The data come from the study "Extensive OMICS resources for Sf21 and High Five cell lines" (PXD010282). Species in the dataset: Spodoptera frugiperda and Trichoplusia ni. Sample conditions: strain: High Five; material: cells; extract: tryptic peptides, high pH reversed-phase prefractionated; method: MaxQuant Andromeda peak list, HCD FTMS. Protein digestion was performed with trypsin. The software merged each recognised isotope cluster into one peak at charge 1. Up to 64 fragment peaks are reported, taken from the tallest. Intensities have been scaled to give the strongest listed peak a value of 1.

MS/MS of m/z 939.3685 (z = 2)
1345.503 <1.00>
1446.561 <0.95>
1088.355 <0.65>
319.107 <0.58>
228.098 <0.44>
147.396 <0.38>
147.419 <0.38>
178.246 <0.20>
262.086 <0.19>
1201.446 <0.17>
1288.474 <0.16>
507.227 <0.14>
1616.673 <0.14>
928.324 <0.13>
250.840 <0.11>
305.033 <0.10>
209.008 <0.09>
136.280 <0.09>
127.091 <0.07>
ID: TC[+57.0215]GLTGSLC[+57.0215]C[+57.0215]C[+57.0215]TEC[+57.0215]AK
Est. probability: 99%
Formula: C70H120N22O28S5; Theoretical neutral mass: 1876.7246 Da; Intensity explained: 69%; Bonds covered: 9 of 15; Precursor neutral mass: 1876.722 Da
What each peak is:
* 1345.503 = y11
* 1446.561 = y12
* 1088.355 = y8
* 319.107 = b3
* 262.086 = b2
* 1201.446 = y9
* 1288.474 = y10
* 507.227 = y4
* 1616.673 = y14
* 928.324 = y7